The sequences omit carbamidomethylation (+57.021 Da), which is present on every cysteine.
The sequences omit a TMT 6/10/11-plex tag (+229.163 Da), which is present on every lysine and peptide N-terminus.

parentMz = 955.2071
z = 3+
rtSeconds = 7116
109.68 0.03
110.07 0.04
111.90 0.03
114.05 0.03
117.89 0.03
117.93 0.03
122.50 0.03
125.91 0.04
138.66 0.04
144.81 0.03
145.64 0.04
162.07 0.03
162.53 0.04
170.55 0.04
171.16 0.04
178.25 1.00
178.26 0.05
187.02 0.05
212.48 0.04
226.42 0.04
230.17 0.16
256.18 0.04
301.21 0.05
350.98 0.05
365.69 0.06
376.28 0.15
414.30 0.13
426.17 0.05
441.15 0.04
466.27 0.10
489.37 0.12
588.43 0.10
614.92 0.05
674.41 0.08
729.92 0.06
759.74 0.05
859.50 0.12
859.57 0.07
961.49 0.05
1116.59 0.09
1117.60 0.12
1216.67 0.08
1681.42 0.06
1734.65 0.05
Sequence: AIPYGQAADVVVCEGFVGNVVLK
Est. probability: 90%
PTMs: only the fixed ones
Elemental formula: C125[13C]8H213N29[15N]2O36S
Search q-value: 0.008
Protein: Phosphate acyltransferase (plsX, B8FRS7)
Position in protein: 211-233
Taxon: Desulfitobacterium hafniense
Precursor neutral mass: 2862.599 Da
Ion assignments: tag ion = 230.17, b1 = 301.21, y1 = 376.28, b2 = 414.30, y2 = 489.37, y3 = 588.43, b4 = 674.41, b6 = 859.50, b9 = 1116.59

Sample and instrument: The sample under study is from Desulfitobacterium hafniense DCB-2. Experimental condition: strain: DCB-2; material: cells; extract: OFF-Gel peptide fraction; fraction: 02. The proteins underwent trypsin digestion. Spectra from Orbitrap Fusion Lumos, fragmentation method HCD.